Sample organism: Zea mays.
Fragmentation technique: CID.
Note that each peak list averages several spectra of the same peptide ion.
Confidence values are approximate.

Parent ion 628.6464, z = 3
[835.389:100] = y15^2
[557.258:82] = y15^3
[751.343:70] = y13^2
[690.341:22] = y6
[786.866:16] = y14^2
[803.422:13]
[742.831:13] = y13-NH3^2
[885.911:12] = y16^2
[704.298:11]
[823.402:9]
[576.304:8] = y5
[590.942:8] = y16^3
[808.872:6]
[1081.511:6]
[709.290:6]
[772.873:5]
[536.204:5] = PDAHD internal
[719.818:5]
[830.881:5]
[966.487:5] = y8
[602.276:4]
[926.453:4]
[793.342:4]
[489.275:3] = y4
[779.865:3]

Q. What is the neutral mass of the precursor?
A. By the relation M = (m/z − 1.00728) × 3, M is 1882.917 Da.

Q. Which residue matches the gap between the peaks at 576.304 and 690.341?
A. It works out to 114.037, which fits asparagine (N) (residue mass 114.043).

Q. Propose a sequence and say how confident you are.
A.
1. ITPAPDAHDYLNSSINR - almost certain, 99%